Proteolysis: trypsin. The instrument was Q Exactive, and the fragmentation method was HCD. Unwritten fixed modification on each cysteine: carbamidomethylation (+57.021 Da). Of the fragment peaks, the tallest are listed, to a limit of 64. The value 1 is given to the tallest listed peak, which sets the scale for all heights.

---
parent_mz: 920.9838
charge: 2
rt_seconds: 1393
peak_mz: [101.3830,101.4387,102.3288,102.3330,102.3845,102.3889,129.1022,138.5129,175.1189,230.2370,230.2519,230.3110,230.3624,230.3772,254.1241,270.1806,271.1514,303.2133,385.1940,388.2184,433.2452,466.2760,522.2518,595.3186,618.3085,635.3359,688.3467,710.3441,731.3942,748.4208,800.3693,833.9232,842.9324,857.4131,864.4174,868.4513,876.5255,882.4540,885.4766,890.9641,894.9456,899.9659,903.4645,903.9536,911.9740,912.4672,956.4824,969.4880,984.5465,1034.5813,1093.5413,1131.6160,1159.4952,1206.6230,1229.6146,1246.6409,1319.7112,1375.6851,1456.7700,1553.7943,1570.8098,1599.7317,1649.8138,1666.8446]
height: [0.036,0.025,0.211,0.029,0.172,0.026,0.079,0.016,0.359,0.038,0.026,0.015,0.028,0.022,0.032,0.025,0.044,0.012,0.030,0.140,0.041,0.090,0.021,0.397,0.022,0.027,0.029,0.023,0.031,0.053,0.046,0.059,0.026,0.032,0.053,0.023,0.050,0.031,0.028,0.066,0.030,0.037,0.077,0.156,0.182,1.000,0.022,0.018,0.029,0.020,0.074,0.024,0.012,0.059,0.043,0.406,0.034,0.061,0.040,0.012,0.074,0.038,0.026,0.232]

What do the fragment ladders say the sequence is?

Given a precursor m/z of 920.9838 and a charge of 2+, the neutral mass equals 1839.953 Da.

y series from the C-terminal end, starting value H2O + H+ (19.018):
y1 175.1189: +156.1011 = R
y2 303.2133: +128.0944 = K
y3 466.2760: +163.0627 = Y
y4 595.3186: +129.0426 = E
y5 710.3441: +115.0255 = D
y6 857.4131: +147.0690 = F
y7 956.4824: +99.0693 = V
y8 1093.5413: +137.0589 = H
y9 1206.6230: +113.0817 = L/I
y10 1319.7112: +113.0882 = L/I
y11 1456.7700: +137.0588 = H
y12 1570.8098: +114.0398 = N
From: last y ion; to: whole peptide (MH+); difference: 270.15 = maybe N + R; order not shown

b series | from N-terminus | start H+ (1.007):
b2 271.1514: +270.1441 = maybe N + R; order not shown
b3 385.1940: +114.0426 = N
b4 522.2518: +137.0578 = H
b5 635.3359: +113.0841 = L/I
b6 748.4208: +113.0849 = L/I
b7 885.4766: +137.0558 = H
b8 984.5465: +99.0699 = V
b9 1131.6160: +147.0695 = F
b10 1246.6409: +115.0249 = D
b11 1375.6851: +129.0442 = E
b13 1666.8446: +291.1595 = maybe K + Y; order not shown
Whole peptide (MH+, less water) minus the last b ion: 156.11 = R

Result: [gap 270.1441]NHLLHVFDEYKR, incomplete where a mass is shown. Mass does not tell L from I, so L stands for either.

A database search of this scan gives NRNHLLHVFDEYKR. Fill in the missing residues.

- NR: calculated 270.144, observed 270.1441
Total: 1839.949 Da calculated, 1839.953 Da from the precursor.

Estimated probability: 0.99
Fragment ions: 175.1189 is y1; 254.1241 is b2-17; 271.1514 is b2; 303.2133 is y2; 385.1940 is b3; 466.2760 is y3; 522.2518 is b4; 595.3186 is y4; 618.3085 is b5-17; 635.3359 is b5; 688.3467 is b11^2; 710.3441 is y5; 731.3942 is b6-17; 748.4208 is b6; 833.9232 is b13^2; 857.4131 is y6; 868.4513 is b7-17; 885.4766 is b7; 911.9740 is parent-18^2; 912.4672 is parent-17^2; 956.4824 is y7; 984.5465 is b8; 1093.5413 is y8; 1131.6160 is b9; 1206.6230 is y9; 1229.6146 is b10-17; 1246.6409 is b10; 1319.7112 is y10; 1375.6851 is b11; 1456.7700 is y11; 1553.7943 is y12-17; 1570.8098 is y12; 1649.8138 is b13-17; 1666.8446 is b13